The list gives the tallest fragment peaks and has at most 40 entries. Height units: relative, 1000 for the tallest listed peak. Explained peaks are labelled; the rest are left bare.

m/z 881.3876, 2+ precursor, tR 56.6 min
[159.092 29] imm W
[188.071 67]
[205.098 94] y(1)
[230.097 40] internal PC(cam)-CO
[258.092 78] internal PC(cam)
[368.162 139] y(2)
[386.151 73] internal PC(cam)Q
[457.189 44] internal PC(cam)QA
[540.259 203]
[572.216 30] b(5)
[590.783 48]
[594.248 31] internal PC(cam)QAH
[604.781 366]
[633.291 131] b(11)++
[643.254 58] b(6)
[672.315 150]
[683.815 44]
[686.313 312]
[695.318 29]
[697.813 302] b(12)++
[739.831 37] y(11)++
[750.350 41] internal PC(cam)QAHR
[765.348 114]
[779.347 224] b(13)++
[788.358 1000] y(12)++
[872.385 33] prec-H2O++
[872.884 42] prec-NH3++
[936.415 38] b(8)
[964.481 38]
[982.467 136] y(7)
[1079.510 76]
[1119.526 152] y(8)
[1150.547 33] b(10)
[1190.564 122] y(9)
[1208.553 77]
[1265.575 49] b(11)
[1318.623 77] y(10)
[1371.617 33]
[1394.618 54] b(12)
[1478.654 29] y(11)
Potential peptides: {"ADPC(cam)QAHRTLDEYW": "99%"}
Formula: C76H108N22O25S | Theoretical neutral mass: 1760.7577 Da | Precursor error: +1.7 ppm | Explained intensity: 67% | Protein: Uromodulin (UMOD, P07911) | Species: Homo sapiens | Observed mass: 1760.761 Da | Specificity: one end was not made by the enzyme | Residues the ladder does not order: A1-D2, T9-L10

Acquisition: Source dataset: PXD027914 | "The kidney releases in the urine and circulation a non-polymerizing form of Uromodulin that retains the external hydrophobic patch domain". Species of origin: Homo sapiens. Sample details: method: Orbitrap Fusion Lumos, chymotrypsin digest, EThcD. Proteolytic enzyme: chymotrypsin. Fragmentation used: HCD.